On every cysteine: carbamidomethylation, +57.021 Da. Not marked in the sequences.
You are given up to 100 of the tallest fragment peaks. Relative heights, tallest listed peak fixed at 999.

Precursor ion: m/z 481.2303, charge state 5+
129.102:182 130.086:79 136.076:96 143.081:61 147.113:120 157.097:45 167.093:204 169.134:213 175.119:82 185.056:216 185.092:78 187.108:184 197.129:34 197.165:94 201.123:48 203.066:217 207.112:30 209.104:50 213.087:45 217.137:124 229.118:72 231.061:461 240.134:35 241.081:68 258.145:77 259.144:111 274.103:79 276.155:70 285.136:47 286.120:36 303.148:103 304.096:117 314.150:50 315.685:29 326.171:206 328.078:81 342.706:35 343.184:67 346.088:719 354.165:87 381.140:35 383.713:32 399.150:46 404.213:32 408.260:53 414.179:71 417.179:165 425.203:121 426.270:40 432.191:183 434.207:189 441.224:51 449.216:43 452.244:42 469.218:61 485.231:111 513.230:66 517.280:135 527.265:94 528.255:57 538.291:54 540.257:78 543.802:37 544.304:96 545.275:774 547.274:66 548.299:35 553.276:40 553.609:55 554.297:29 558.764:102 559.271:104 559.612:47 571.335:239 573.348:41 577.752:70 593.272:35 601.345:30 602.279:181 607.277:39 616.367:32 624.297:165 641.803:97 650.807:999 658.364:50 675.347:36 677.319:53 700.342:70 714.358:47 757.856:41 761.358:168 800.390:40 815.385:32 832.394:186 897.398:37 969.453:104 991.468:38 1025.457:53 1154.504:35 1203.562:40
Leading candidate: [Carbamyl]-KMEIIDDDVPSFHAHGYQEK, toss-up or K[Carbamyl]MEIIDDDVPSFHAHGYQEK, toss-up
Protein: Beta-crystallin B2 (CRYBB2, P43320)
Residues: 121-140
Protein's organism: Homo sapiens
Measured neutral mass: 2401.115 Da
Fragment annotation (top candidate):
* 129.10 = y1-18
* 130.09 = y1-17
* 136.08 = Imm-Y
* 147.11 = y1
* 157.10 = int PS-28
* 169.13 = int VP-28
* 185.09 = int PS
* 197.13 = int VP
* 201.12 = int ID-28
* 203.07 = int DD-28
* 209.10 = int HA
* 229.12 = int ID
* 231.06 = int DD
* 258.15 = y2-18
* 276.16 = y2
* 285.14 = b2-18
* 286.12 = b2-17
* 303.15 = b2
* 346.09 = int DDD
* 404.21 = y3
* 414.18 = b3-18
* 432.19 = b3
* 434.21 = y11^3
* 469.22 = int PSFH
* 485.23 = y8^2
* 517.28 = a4
* 527.27 = b4-18
* 540.26 = int PSFHA
* 545.28 = b4
* 558.76 = y9^2
* 559.27 = y9^2 13C
* 593.27 = y10-18^2
* 602.28 = y10^2
* 607.28 = y5-17
* 624.30 = y5
* 641.80 = y11-18^2
* 650.81 = y11^2
* 658.36 = b5
* 677.32 = int PSFHAH
* 700.34 = y12^2
* 757.86 = y13^2
* 761.36 = y6
* 832.39 = y7
* 969.45 = y8
* 1203.56 = y10

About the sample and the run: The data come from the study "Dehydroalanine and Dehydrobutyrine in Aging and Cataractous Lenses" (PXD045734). Sample: Homo sapiens. Sample details: material: lens fiber cells; extract: urea-insoluble fraction; lens region: cortex. Cleavage enzyme: trypsin. The instrument was Q Exactive, and the fragmentation method was HCD.